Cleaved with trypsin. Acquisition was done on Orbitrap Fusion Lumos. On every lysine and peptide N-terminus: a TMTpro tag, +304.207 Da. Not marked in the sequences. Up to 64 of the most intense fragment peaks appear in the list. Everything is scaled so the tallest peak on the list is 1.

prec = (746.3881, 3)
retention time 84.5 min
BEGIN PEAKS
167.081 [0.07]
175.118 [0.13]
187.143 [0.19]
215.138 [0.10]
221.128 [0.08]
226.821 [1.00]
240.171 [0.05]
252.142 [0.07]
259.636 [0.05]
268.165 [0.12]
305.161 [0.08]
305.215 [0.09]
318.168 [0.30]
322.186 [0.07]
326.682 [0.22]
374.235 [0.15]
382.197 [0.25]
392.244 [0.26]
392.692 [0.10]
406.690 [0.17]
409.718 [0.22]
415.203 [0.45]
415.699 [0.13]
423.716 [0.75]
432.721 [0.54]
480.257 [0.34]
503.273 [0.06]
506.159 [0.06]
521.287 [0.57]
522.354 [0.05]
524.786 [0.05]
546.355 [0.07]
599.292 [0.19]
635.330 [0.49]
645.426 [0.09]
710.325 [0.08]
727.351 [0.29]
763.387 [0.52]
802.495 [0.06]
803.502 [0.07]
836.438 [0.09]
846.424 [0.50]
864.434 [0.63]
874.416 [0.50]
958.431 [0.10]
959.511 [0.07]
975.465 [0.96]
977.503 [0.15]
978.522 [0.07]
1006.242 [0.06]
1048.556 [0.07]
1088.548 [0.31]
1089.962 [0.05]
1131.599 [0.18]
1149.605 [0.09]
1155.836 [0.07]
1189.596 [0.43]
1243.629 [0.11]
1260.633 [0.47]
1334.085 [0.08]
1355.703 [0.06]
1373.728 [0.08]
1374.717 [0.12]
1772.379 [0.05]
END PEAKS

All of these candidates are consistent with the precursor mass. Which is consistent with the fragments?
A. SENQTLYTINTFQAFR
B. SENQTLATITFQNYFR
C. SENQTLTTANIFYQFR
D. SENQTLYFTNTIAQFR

Answer: B
In terms of matched b and y ions, the counts are 10 for A, 17 for B, 10 for C and 10 for D.

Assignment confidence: high
Matched peaks:
975.465 y7
864.434 b5
521.287 b2
763.387 b4
846.424 b5-H2O
874.416 y6
635.330 b3
1260.633 y10
1189.596 y9
1088.548 y8
727.351 y5
392.244 b1
599.292 y4
187.143 TL-CO internal
1131.599 b8-H2O
175.118 y1
958.431 y7-NH3
215.138 TL internal
1149.605 b8
305.215 tag ion
836.438 a5
1373.728 y11
710.325 y5-NH3
305.161 y2-NH3
322.186 y2
959.511 b6-H2O
1048.556 b7
1355.703 y11-H2O
503.273 b2-H2O